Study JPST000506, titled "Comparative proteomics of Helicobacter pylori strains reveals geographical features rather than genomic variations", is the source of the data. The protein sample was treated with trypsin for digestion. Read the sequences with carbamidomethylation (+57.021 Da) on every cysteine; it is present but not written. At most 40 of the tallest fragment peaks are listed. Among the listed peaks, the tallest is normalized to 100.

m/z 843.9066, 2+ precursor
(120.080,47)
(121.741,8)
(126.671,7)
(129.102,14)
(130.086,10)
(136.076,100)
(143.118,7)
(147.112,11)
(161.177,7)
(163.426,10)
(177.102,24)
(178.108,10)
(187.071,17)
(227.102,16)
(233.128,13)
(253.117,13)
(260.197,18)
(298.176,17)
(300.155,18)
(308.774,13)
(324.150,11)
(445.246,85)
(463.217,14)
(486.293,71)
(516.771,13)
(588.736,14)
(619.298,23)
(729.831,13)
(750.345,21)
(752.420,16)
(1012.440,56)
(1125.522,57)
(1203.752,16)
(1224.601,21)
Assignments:
147.112 y1 +K
445.246 y5
619.298 y7 +SS
750.345 y8 +M
1012.440 y10 +N[Deamidated]F
1125.522 y11 +L
1224.601 y12 +V
187.071 b2 +EG
300.155 b3 +L
463.217 b4 +Y
129.102 y1-H2O
130.086 y1-NH3
120.080 imm(F)
136.076 imm(Y)
Candidate: EGLYVLN[Deamidated]FMSSPGSGK
Confidence: 95%
PTMs: deamidation on N7 | Molecular formula: C75H115N17O25S | Theoretical neutral mass: 1685.7971 Da | Precursor error: +0.9 ppm | Explained intensity: 61% | Bond coverage: 9 of 15 | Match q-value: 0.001 | From protein: Hydrogenase/urease maturation factor HypB (hypB, O25560) | Location: 44-59 | Protein's organism: Helicobacter pylori